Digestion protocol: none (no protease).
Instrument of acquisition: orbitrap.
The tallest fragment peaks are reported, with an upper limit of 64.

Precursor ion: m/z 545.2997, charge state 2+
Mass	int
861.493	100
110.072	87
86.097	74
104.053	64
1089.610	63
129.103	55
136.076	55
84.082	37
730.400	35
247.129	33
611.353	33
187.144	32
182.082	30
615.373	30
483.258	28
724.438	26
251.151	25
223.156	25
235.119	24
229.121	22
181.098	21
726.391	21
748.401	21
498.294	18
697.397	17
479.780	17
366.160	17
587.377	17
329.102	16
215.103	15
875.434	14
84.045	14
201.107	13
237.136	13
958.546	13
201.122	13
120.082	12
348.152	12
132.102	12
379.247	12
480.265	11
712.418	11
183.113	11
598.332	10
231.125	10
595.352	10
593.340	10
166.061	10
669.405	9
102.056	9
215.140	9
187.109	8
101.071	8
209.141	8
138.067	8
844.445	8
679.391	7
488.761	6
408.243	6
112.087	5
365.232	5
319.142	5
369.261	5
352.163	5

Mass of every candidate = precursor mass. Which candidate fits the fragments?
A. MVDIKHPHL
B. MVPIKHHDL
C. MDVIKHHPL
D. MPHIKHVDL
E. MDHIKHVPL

The answer is MPHIKHVDL, option D.

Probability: 0.99
Fragment assignments:
| m/z | ion |
|---|---|
| 132.102 | y1 |
| 247.129 | y2 |
| 483.258 | y4 |
| 611.353 | y5 |
| 724.438 | y6 |
| 861.493 | y7 |
| 958.546 | y8 |
| 479.780 | y8²⁺ |
| 366.160 | b3 |
| 229.121 | y2-H2O |
| 593.340 | y5-H2O |
| 348.152 | b3-H2O |
| 726.391 | b6-H2O |
| 201.107 | a2 |
| 187.109 | int VD-CO |
| 209.141 | int HV-CO |
| 215.103 | int VD |
| 223.156 | int HI-CO |
| 235.119 | int PH |
| 237.136 | int HV |
| 251.151 | int HI |
| 352.163 | int HVD |
| 365.232 | int KHV |
| 379.247 | int HIK |
| 84.082 | K-NH3 immonium |
| 86.097 | L/I immonium |
| 104.053 | M immonium |
| 110.072 | H immonium |